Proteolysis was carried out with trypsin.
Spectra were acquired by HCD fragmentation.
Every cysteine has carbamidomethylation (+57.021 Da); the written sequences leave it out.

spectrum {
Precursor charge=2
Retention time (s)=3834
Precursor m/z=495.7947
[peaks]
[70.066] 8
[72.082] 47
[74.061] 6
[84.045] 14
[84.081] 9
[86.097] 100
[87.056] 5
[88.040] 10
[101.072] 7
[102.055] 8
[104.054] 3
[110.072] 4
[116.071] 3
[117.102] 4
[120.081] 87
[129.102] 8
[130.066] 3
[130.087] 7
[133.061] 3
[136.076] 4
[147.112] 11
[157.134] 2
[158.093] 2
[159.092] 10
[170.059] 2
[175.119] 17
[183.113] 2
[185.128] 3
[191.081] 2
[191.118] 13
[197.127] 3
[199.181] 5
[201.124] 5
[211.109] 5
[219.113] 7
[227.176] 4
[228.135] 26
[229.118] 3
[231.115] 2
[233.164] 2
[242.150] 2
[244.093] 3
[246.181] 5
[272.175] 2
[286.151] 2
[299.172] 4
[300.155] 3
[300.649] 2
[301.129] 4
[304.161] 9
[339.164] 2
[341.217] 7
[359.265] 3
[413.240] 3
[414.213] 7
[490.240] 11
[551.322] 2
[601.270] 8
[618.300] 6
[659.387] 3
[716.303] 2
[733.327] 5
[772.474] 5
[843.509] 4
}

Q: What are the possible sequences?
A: FALNWLVK 0.99

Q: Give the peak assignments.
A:
- imm(V), 72.08
- imm(K-NH3), 84.08
- imm(L/I), 86.10
- imm(N), 87.06
- imm(F), 120.08
- y1-H2O, 129.10
- y1-NH3, 130.09
- y1, 147.11
- internal AL-CO, 157.13
- imm(W), 159.09
- internal AL, 185.13
- a2, 191.12
- b2, 219.11
- internal LN, 228.14
- y2, 246.18
- internal ALN, 299.17
- internal NW, 301.13
- y3, 359.27
- internal LNW, 414.21
- y5, 659.39
- y6, 772.47
- y7, 843.51

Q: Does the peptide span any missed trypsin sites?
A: Count: 0.

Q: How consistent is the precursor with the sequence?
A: By calculation the m/z is 495.7922, which means an error of +5.1 ppm.

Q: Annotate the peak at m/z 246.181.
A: The signal at m/z 246.181 corresponds to y2, namely the last 2 residues (VK), charge 1+.